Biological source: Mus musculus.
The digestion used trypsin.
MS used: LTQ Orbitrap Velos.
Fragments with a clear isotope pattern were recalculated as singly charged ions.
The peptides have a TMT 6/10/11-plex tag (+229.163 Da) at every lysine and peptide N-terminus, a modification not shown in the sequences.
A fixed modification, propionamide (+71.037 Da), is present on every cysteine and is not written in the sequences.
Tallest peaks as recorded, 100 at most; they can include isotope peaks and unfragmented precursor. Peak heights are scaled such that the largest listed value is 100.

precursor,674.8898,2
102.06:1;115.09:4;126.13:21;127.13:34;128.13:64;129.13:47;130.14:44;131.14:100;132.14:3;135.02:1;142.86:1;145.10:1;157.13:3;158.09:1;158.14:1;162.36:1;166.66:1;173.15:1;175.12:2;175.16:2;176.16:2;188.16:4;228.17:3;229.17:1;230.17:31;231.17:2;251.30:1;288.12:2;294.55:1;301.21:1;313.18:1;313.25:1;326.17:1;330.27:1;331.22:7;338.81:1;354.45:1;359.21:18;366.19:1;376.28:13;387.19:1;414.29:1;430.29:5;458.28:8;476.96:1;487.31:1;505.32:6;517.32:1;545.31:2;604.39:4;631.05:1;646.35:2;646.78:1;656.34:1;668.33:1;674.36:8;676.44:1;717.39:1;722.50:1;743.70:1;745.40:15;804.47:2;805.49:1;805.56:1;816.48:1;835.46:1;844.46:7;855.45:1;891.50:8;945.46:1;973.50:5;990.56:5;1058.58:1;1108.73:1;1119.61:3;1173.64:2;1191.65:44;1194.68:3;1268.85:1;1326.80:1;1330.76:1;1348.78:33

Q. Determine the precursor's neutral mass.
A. 1347.765 Da, the result of (m/z minus 1.00728) times 2.

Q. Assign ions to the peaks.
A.
376.28: y1
505.32: y2
604.39: y3
804.47: y5
891.50: y6
990.56: y7
359.21: b1
458.28: b2
545.31: b3
745.40: b5
844.46: b6
973.50: b7
487.31: y2-18
656.34: b4-18
331.22: a1
430.29: a2
517.32: a3
717.39: a5
1348.78: parent
288.12: int. SEA
387.19: int. VSEA
102.06: imm. E
230.17: intact tag
126.13: tag reporter
127.13: tag reporter
128.13: tag reporter
129.13: tag reporter
130.14: tag reporter
131.14: tag reporter
132.14: tag reporter iso1
231.17: intact tag iso1

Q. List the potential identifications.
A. EVSEAVEK, probability 98%

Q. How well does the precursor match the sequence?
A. Theory gives m/z 674.8898; the error is then -0.1 ppm.

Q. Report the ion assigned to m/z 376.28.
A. m/z 376.28 is due to y1, that is, the last residue (K), charge 1+.